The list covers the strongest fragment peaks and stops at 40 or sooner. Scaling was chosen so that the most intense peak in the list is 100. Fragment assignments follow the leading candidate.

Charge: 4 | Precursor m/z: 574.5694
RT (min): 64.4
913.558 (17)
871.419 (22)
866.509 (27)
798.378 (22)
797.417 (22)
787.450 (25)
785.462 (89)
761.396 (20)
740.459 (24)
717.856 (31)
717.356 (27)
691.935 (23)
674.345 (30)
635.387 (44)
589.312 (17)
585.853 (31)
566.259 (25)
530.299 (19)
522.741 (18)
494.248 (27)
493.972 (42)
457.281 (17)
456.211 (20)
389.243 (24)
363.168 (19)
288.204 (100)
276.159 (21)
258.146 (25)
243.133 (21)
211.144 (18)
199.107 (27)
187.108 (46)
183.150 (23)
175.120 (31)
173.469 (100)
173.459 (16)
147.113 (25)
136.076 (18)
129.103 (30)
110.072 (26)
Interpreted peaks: y1+ (175.120); y7+ (785.462); y8+ (913.558); y8++ (457.281); y10++ (585.853); y11++ (635.387); y12++ (691.935); y13++ (740.459); y13+++ (493.972); b2+ (199.107); b5-H2O+ (456.211); b9-H2O+ (798.378)
Interpretation: TPTSSPASSPLVAK[+58.0055]KPLTTTPR (0.40)
Neutral mass: 2294.248 Da

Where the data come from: In terms of species, the sample is from Homo sapiens. Conditions of this sample: material: immortalized podocytes, streptavidin pulldown. The sample was digested using trypsin. Mass spectrometer: Orbitrap Fusion.